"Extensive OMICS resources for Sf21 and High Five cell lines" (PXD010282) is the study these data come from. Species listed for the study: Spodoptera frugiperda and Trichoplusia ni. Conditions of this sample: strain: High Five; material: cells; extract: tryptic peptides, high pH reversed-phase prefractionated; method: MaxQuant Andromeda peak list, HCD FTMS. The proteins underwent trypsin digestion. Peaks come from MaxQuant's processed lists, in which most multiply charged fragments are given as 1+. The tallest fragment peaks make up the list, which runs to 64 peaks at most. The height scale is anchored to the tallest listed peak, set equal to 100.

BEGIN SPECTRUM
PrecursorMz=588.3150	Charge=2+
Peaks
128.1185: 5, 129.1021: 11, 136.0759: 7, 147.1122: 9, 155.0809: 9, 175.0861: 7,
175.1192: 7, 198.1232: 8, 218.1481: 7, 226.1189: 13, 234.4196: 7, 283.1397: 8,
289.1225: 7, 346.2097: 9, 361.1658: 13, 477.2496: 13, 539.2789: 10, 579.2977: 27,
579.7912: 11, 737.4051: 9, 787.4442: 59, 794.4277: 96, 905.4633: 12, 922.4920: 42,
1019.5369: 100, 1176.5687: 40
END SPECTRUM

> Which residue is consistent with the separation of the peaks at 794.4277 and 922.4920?
Spacing 128.0643 -> glutamine (Q), residue mass 128.0586.

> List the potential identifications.
1) VGPQGFLMGAAK, 99%

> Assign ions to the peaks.
a2 (129.10) | y1 (147.11) | int(GP) (155.08) | int(PQ-28) (198.12) | y2 (218.15) | int(PQ) (226.12) | int(GPQ) (283.14) | y4 (346.21) | y5 (477.25) | y7 (737.41) | y8 (794.43) | y9-17 (905.46) | y9 (922.49) | y10 (1019.54)

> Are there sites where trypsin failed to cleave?
None were missed.

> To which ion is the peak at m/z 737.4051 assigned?
The ion y7 gives the peak at m/z 737.4051; it corresponds to the last 7 residues (FLMGAAK), charge 1+.

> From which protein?
Fatty acyl-CoA reductase (LOC118280219, A0A9R0DIY4, Spodoptera frugiperda), residues 252 to 263 (other genes whose proteins hold it: 2).